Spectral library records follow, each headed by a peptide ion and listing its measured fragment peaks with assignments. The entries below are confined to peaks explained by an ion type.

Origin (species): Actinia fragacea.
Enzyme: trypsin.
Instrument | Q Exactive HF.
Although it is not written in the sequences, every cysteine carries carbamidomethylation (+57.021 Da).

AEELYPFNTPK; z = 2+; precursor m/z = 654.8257
102.055=16 Imm-E, 120.081=22 Imm-F, 129.102=28 y1-H2O
130.086=8 y1-NH3, 136.075=35 Imm-Y, 147.112=19 y1
173.092=41 a2, 201.086=74 b2, 244.165=21 y2
330.128=58 b3, 352.191=8 y6(2+), 359.170=11 int(PFN)
443.212=13 b4, 460.218=18 int(PFNT), 685.366=8 y6-H2O
703.374=100 y6, 866.438=41 y7, 979.521=14 y8
1108.563=9 y9
Confidence in the match: 0.99

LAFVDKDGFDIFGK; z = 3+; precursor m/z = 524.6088
120.081=100 Imm-F, 129.102=40 y1-H2O, 130.086=9 y1-NH3
147.112=14 y1, 157.133=64 a2, 185.128=36 b2
186.123=6 y2-H2O, 187.107=4 y2-NH3, 191.117=15 int(AF-CO)
204.134=35 y2, 219.112=14 int(AF), 219.148=36 int(FV-CO)
244.128=13 int(DK), 247.143=8 int(FV), 320.123=4 int(DGF)
351.201=33 y3, 359.155=4 int(DKD), 362.169=4 int(FVD)
433.206=4 int(AFVD), 435.150=6 int(DGFD), 464.285=14 y4
513.765=11 y9(2+), 571.277=20 y10(2+), 579.312=9 y5
620.811=14 y11(2+), 676.326=6 b12-NH3(2+), 694.345=20 y12(2+)
729.864=10 y13(2+), 783.400=18 y7, 898.426=31 y8
1026.522=11 y9, 1141.548=23 y10, 1240.611=6 y11
Confidence in the match: 0.99

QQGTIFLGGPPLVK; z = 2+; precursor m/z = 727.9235
101.071=25 a1, 120.081=24 Imm-F, 129.102=33 y1-H2O
130.086=18 y1-NH3, 147.112=38 y1, 159.076=9 int(GT)
215.138=21 int(TI), 239.113=18 b2-H2O, 240.097=37 b2-NH3
246.181=10 y2, 257.124=22 b2, 297.118=13 b3-NH3
398.166=41 b4-NH3, 510.262=11 b5-H2O, 511.249=20 b5-NH3
553.368=43 y5, 610.390=30 y6, 657.334=11 b6-H2O
667.412=91 y7, 718.913=70 p-H2O(2+), 780.495=50 y8
884.461=23 b9-H2O, 927.562=100 y9, 1040.641=27 y10
1191.645=11 b12-H2O, 1198.709=50 y12
Confidence in the match: 0.99

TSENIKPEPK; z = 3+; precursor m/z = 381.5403
101.107=4 Imm-K, 102.055=12 Imm-E, 129.102=100 y1-H2O
130.086=21 y1-NH3, 147.112=34 y1, 161.092=24 a2
171.076=8 b2-H2O, 189.086=27 b2, 199.107=5 int(PE-CO)
200.139=5 int(NI-CO), 217.081=17 int(SE), 226.082=3 int(EN-H2O)
226.154=17 y2-H2O, 227.102=6 int(PE), 228.134=4 int(NI)
242.185=5 int(IK), 244.092=6 int(EN), 244.165=88 y2
324.154=3 int(PEP), 331.124=18 int(SEN), 355.196=13 y3-H2O
373.207=3 y3, 413.244=11 y7(2+), 444.207=7 int(SENI)
468.760=5 y8-H2O(2+), 470.259=30 y4, 477.763=5 y8(2+)
521.281=23 y9(2+), 580.343=4 y5-H2O, 598.355=18 y5
711.435=7 y6, 825.477=10 y7
Confidence in the match: 0.99